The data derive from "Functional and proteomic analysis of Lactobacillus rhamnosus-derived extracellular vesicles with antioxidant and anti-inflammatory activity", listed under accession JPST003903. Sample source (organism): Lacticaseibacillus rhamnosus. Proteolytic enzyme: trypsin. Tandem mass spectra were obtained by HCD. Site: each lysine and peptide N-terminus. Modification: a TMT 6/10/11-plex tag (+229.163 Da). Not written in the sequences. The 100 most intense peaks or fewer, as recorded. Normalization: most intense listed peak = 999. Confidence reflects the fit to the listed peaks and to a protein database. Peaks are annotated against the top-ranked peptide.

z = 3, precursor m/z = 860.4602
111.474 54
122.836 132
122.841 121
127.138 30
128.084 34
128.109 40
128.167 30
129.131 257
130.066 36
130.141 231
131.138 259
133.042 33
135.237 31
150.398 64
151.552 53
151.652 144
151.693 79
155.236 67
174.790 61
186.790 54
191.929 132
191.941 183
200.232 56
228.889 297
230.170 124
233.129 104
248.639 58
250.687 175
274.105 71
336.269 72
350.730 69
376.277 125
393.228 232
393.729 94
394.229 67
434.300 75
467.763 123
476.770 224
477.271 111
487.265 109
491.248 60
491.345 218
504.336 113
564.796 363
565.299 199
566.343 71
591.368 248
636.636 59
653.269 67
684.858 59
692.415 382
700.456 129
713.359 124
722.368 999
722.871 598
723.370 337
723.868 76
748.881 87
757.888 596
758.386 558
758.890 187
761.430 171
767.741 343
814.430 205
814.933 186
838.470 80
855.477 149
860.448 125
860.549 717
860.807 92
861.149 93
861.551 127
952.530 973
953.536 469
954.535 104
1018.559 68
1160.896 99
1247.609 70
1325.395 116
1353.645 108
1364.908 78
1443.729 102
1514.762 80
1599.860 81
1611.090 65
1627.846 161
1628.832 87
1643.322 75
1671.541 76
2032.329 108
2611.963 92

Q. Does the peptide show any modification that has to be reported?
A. No reportable modification.

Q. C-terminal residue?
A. K, lysine.

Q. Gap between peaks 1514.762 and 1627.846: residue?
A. Subtraction gives 113.084, which matches the residue mass of leucine or isoleucine (L/I) (113.084).

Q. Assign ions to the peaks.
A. 127.138 reporter | 129.131 reporter | 130.141 reporter | 131.138 reporter | 230.170 intact tag | 274.105 int. SDA | 376.277 y1 | 393.228 b5²⁺ | 393.729 b5²⁺ 13C | 394.229 b5²⁺ 13C2 | 467.763 y6-H2O²⁺ | 476.770 y6²⁺ | 477.271 y6²⁺ 13C | 504.336 y2 | 564.796 b8²⁺ | 565.299 b8²⁺ 13C | 591.368 y3 | 692.415 y4 | 713.359 b11-H2O²⁺ | 722.368 b11²⁺ | 722.871 b11²⁺ 13C | 723.370 b11²⁺ 13C2 | 723.868 b11²⁺ 13C3 | 748.881 b12-H2O²⁺ | 757.888 b12²⁺ | 758.386 b12²⁺ 13C | 758.890 b12²⁺ 13C2 | 814.430 b13²⁺ | 814.933 b13²⁺ 13C | 855.477 y5 | 952.530 y6 | 953.536 y6 13C | 954.535 y6 13C2 | 1443.729 b11 | 1514.762 b12 | 1599.860 a13 | 1627.846 b13

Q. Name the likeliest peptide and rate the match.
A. RVQGDVEDLSDALPYTSQK, confident

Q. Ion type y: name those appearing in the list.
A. y1, y2, y3, y4, y5 and y6.